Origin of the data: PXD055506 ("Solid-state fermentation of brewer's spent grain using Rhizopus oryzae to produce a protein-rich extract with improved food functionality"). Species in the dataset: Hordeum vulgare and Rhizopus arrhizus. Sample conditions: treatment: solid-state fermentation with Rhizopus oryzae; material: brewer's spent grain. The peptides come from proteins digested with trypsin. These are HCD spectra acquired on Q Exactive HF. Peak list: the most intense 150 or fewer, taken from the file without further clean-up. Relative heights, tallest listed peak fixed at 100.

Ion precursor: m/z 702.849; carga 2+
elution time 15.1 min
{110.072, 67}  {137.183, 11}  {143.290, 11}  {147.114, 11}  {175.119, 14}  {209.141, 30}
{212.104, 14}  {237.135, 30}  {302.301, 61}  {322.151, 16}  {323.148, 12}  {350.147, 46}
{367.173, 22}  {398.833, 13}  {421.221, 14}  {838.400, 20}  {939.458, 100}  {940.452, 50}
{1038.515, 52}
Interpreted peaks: 175.12 is y1; 838.40 is y7; 939.46 is y8; 1038.52 is y9; 367.17 is b3; 212.10 is b2-18; 350.15 is b3-17; 209.14 is int HV-28; 237.14 is int HV; 110.07 is immonium H
Putative peptide: QTHVTFTGETQR (0.90)
Mods: none; Calculated monoisotopic mass: 1403.6793 Da; Source protein: Vacuolar proton pump subunit B (G6F51_008970, A0A9P7BSX9); Residues: 92-103; Residues whose order the peaks leave open: Q1-H3, F6-Q11